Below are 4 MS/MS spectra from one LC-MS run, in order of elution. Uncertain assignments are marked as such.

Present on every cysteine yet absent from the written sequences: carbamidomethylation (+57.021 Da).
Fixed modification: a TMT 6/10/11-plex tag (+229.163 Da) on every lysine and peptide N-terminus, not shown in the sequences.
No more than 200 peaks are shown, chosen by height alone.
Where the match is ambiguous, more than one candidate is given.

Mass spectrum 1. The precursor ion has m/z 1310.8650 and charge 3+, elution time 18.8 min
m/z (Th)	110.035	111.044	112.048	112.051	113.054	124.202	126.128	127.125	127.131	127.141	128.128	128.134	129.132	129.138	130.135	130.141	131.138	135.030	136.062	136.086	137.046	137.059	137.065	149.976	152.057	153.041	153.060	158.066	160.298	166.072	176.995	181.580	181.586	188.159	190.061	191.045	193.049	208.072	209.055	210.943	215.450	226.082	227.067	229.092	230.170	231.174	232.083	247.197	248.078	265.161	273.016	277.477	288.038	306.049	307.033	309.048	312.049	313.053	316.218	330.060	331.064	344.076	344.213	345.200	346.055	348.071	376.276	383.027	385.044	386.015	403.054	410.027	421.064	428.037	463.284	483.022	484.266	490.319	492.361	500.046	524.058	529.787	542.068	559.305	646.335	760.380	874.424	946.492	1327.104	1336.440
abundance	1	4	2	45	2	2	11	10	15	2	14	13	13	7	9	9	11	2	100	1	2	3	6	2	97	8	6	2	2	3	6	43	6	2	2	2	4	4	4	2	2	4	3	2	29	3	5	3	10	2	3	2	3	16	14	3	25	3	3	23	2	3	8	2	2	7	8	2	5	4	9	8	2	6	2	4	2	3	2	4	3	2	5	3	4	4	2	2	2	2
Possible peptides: unassigned

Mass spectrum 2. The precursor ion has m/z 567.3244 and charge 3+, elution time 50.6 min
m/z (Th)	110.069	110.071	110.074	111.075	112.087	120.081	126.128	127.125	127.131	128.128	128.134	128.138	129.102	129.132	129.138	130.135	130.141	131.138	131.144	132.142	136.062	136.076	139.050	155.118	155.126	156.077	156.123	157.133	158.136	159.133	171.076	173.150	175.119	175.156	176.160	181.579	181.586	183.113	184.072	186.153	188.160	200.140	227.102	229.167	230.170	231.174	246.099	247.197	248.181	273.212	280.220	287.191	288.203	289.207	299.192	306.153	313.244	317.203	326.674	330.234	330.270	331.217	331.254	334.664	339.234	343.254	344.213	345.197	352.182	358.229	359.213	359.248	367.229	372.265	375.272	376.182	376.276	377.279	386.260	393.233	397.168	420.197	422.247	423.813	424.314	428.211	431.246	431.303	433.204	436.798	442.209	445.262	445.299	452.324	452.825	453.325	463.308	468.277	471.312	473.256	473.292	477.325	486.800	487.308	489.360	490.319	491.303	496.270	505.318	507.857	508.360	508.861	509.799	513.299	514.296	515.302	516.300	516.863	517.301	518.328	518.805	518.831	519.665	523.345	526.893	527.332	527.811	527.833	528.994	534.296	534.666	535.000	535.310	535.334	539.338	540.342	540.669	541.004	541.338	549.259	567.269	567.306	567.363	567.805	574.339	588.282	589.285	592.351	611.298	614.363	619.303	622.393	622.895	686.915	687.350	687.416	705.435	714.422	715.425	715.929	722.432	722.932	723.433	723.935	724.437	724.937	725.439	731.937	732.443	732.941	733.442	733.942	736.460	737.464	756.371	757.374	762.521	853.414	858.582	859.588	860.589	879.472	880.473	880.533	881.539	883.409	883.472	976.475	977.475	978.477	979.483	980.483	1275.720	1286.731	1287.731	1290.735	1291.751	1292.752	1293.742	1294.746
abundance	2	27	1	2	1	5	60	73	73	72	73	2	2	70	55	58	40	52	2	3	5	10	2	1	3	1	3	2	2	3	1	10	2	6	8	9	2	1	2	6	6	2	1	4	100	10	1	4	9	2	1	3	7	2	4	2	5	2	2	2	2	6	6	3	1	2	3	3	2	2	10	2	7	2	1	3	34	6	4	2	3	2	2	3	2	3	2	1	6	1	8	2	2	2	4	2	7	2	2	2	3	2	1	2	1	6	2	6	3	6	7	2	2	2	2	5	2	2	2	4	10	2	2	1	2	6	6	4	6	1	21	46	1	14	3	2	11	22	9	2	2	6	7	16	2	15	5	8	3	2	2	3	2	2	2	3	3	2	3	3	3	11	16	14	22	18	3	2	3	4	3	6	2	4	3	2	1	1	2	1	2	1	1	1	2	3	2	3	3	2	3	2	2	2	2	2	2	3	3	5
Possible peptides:
- ENDVS[+79.9663]LKK (possible, 50%)
Fragment ions: y1 376.276; y3^2 423.813; y6^2 614.363; b1 359.213; b2 473.256; b3 588.282; b4 687.350; y1-NH3 359.248; y5-H3PO4^2 507.857; y7-H3PO4^2 622.393; b5-H3PO4 756.371; a1 331.217; a2 445.262; prec-H3PO4^3 534.666; whole tag 230.170; reporter 126.128; reporter 127.125; reporter 127.131; reporter 128.128; reporter 128.134; reporter 128.138; reporter 129.132; reporter 129.138; reporter 130.135; reporter 130.141; reporter 131.138; reporter 131.144; reporter+i 132.142; whole tag+i 231.174; y1+i 377.279; y3^2+i 424.314; b3+i 589.285; y7-H3PO4^2+i 622.895; b5-H3PO4+i 757.374

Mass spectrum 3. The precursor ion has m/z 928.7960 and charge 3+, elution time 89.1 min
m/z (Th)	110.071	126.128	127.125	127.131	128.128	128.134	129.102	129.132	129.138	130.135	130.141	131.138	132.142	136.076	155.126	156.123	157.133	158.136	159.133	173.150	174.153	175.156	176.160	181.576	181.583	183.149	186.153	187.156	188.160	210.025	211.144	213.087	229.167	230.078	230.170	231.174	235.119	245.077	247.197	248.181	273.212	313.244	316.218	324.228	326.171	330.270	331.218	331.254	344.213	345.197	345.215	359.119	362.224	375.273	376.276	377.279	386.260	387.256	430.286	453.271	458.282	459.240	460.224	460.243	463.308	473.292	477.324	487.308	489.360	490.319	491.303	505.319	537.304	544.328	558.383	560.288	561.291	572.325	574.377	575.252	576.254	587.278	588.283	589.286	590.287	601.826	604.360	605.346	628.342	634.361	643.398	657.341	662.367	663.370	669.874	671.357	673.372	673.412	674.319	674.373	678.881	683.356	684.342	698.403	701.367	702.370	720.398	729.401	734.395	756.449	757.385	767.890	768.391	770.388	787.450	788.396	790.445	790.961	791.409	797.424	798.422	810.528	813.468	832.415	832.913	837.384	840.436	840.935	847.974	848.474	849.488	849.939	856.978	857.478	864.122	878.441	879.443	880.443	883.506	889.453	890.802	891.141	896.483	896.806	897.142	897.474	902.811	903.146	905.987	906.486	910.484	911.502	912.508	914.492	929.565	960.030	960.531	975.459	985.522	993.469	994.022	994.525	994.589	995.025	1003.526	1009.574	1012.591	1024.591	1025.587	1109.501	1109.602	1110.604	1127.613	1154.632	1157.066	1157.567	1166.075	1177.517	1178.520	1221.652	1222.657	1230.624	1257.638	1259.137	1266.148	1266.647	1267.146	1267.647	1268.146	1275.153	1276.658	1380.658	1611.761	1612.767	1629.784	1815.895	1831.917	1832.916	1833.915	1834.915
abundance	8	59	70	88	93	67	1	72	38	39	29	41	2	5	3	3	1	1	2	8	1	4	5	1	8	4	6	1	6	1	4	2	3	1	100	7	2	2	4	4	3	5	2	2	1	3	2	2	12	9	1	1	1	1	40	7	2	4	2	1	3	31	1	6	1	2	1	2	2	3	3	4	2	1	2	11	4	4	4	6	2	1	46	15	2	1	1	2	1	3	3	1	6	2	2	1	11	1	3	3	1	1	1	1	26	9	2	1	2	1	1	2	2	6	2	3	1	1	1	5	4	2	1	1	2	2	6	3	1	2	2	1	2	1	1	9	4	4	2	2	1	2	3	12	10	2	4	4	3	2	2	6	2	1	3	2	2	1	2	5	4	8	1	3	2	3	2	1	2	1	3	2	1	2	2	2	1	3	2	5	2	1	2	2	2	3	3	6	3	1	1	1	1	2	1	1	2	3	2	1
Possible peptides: no confident match

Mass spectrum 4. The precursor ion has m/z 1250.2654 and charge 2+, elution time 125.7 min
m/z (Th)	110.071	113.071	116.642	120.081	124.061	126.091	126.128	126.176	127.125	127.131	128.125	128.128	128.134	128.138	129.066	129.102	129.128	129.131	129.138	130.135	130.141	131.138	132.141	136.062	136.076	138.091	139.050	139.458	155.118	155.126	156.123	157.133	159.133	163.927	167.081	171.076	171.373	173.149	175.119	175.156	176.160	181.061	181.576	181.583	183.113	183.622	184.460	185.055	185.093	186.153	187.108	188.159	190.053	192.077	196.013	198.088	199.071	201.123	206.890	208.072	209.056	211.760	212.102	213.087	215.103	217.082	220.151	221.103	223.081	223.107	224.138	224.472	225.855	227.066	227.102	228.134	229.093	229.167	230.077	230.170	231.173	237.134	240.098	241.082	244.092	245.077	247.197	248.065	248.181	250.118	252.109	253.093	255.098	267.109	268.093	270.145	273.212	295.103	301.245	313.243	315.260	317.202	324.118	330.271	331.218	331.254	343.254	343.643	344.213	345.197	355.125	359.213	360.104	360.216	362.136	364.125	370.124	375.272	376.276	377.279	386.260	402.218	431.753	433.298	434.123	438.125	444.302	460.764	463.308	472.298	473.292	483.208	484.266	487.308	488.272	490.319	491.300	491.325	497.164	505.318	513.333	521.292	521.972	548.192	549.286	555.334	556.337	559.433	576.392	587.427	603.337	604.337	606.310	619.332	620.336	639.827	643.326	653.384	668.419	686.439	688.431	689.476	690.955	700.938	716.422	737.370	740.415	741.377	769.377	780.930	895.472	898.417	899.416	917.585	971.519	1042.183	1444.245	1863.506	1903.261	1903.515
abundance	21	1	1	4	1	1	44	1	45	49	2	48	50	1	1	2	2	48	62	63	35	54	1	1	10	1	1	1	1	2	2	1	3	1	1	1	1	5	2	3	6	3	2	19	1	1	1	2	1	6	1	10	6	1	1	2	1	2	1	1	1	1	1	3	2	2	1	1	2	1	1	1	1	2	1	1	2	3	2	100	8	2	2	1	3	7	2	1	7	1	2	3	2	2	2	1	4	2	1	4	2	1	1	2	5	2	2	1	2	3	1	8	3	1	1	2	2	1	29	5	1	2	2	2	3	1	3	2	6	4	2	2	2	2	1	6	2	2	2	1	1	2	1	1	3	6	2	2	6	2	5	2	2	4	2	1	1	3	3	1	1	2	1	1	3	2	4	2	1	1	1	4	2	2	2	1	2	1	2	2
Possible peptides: not identified

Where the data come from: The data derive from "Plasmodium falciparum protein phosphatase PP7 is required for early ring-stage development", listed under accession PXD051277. The biological source of the sample is Plasmodium falciparum 3D7. Sample conditions: strain: 3D7 DiCre PP7-HA:loxP; material: schizonts (saponin-lysed parasite pellet); medium: RPMI 1640 with Albumax II in human erythrocytes; extract: SMOAC phosphopeptide enrichment, basic reversed-phase fractionation; tmt channels: vehicle (DMSO) vs rapamycin-induced PP7 disruption, 5 each; fraction: fraction 4. Digestion protease: trypsin. Precursors were fragmented using HCD; instrument: Orbitrap Eclipse.